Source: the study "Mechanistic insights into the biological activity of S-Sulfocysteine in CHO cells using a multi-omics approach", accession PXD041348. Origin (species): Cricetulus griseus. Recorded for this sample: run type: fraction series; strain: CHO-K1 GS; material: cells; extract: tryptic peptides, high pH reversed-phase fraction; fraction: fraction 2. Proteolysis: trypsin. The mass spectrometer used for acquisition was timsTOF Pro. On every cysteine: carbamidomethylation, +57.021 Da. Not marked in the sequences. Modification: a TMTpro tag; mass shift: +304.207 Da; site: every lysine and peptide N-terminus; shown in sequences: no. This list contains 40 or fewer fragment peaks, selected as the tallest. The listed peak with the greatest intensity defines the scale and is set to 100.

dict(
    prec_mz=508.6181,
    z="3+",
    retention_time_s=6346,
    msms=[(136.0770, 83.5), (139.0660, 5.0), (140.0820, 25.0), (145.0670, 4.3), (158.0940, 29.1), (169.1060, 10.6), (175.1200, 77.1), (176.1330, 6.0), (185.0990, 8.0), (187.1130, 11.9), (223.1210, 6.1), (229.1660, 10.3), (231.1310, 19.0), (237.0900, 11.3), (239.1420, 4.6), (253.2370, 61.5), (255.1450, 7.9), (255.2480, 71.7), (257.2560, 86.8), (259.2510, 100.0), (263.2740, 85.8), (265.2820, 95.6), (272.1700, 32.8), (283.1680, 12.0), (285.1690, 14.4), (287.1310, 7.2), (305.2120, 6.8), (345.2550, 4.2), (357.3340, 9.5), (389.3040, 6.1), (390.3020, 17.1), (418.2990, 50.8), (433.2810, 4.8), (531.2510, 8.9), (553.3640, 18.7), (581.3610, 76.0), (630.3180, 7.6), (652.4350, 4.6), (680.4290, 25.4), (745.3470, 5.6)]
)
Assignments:
175.12	y1
272.17	y2
531.25	y5
630.32	y6
745.35	y7
418.30	b1
581.36	b2
680.43	b3
158.09	y1-NH3
255.15	y2-NH3
185.10	y3-H2O++
390.30	a1
553.36	a2
652.44	a3
136.08	imm. Y
305.21	whole tag
Match: LYVVDVGSDPR (0.99)
Modifications: only the fixed ones; Calculated mass: 1522.8316 Da; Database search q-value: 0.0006; Measured neutral mass: 1522.832 Da; Stretches of unproven order: G7-D9